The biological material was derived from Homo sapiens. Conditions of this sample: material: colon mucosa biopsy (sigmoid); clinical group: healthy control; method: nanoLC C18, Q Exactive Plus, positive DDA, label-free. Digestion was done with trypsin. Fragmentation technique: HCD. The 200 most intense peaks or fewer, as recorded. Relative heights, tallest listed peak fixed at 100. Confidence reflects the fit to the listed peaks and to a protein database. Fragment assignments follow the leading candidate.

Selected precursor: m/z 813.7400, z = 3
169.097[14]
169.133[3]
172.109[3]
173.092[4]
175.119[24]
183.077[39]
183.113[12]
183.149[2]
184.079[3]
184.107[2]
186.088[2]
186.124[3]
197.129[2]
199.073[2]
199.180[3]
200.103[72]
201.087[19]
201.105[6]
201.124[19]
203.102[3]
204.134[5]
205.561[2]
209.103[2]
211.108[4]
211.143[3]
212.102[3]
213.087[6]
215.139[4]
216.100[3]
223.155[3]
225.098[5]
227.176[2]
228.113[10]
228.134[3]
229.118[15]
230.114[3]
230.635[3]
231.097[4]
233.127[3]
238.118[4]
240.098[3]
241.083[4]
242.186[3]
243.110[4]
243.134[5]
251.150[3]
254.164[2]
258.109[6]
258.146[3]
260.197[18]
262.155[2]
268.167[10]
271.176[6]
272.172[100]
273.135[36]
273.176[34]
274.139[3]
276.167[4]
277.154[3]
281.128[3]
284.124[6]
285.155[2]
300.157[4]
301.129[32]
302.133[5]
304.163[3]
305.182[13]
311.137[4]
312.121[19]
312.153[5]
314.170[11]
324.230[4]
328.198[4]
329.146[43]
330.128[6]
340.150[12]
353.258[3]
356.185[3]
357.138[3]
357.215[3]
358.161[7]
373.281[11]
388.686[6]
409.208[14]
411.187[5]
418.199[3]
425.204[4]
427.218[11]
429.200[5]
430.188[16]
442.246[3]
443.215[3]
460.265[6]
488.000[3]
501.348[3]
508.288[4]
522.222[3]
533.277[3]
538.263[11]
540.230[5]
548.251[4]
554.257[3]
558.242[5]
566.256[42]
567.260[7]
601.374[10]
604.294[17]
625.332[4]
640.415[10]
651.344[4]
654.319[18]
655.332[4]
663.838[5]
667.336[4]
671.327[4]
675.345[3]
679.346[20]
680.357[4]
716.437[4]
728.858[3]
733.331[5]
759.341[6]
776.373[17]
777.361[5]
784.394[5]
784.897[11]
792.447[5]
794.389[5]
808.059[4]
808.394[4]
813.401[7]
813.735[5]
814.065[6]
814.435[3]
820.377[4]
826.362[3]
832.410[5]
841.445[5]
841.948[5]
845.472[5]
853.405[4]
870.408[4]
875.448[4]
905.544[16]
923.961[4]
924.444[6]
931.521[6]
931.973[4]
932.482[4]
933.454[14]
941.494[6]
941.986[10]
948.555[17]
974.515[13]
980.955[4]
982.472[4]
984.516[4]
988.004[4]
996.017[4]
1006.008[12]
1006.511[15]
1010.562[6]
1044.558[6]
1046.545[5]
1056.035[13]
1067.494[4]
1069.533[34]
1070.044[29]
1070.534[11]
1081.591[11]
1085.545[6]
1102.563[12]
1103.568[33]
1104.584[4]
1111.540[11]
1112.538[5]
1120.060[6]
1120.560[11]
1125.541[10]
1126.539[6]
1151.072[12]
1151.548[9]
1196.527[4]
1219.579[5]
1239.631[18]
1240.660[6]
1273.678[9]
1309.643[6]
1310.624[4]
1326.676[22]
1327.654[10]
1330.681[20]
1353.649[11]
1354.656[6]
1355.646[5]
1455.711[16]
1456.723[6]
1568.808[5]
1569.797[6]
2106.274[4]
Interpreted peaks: 172.109: a2, 183.077: b2-NH3, 184.079: b2-NH3 isotope, 200.103: b2, 201.105: b2 isotope, 242.186: y2-H2O, 260.197: y2, 300.157: VEA internal, 311.137: b3-H2O, 312.121: b3-NH3, 314.170: AEL internal, 329.146: b3, 330.128: EAE internal, 340.150: EVE-H2O internal, 358.161: EVE internal, 373.281: y3, 411.187: b4-NH3, 429.200: EVEA internal, 443.215: EAEL internal, 501.348: y4, 540.230: b5-NH3, 655.332: y11-NH3²⁺, 663.838: y11²⁺, 716.437: y6, 784.897: y13²⁺, 841.445: y14²⁺, 841.948: y14²⁺ isotope, 845.472: y7, 853.405: b8-NH3, 870.408: b8, 941.494: y16²⁺, 974.515: y8, 1006.008: y17²⁺, 1006.511: y17²⁺ isotope, 1046.545: y18-H2O²⁺, 1085.545: y9-NH3, 1102.563: y9, 1103.568: y9 isotope, 1111.540: y19-NH3²⁺, 1120.060: y19²⁺, 1120.560: y19²⁺ isotope, 1239.631: y10, 1309.643: y11-NH3, 1326.676: y11, 1455.711: y12, 1456.723: y12 isotope, 1568.808: y13
Interpretation: AQEVEAELLESHQEETNQLLK via the M+1 peak (fairly high)
Modifications: none | Molecular formula: C103H168N28O40 | Calculated mass: 2437.1973 Da | Source protein: Golgin subfamily A member 4 (GOLGA4, Q13439) | Residues: 2023-2043 | Observed mass: 2438.198 Da (M+1 peak) | Stretches of unproven order: A1-Q2, A6-E7, T16-N17, L20-K21